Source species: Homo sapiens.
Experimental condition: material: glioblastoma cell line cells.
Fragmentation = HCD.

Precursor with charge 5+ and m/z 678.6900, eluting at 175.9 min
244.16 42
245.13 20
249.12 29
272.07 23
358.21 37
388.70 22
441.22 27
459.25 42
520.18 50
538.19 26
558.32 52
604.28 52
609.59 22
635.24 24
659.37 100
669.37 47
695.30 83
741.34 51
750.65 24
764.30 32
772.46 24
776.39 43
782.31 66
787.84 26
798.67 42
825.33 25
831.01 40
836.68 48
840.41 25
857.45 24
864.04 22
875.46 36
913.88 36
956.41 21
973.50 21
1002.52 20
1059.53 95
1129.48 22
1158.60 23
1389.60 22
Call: EC(cam)FTPFVNGSFFEHDGQPYC(cam)EVHYHER picked at isotope +1
Conf.: high, 85%
Mods: carbamidomethylation on C2 and carbamidomethylation on C20 | Monoisotopic mass: 3387.4138 Da | Matched intensity: 50% | Cleavages seen: 14 of 26 | From protein: Paxillin (PXN, P49023) | Protein positions: 504-530 | Observed mass: 3388.414 Da (M+1 peak) | Order not fixed by the main ion series: E1-T4, G9-S10, F11-E13, H14-D15, G16-Q17, P18-Y19, C20-E21, H25-R27
Peak annotations: 441.22 [y3], 604.28 [y4], 741.34 [y5], 840.41 [y6], 1129.48 [y8], 1389.60 [y10], 695.30 [y10^2+], 787.84 [y12^2+], 913.88 [y14^2+], 609.59 [y14^3+], 750.65 [y17^3+], 798.67 [y19^3+], 836.68 [y20^3+], 538.19 [b4], 635.24 [b5], 782.31 [b6], 272.07 [b2-H2O], 520.18 [b4-H2O], 764.30 [b6-H2O], 245.13 [int. PF], 249.12 [int. FT]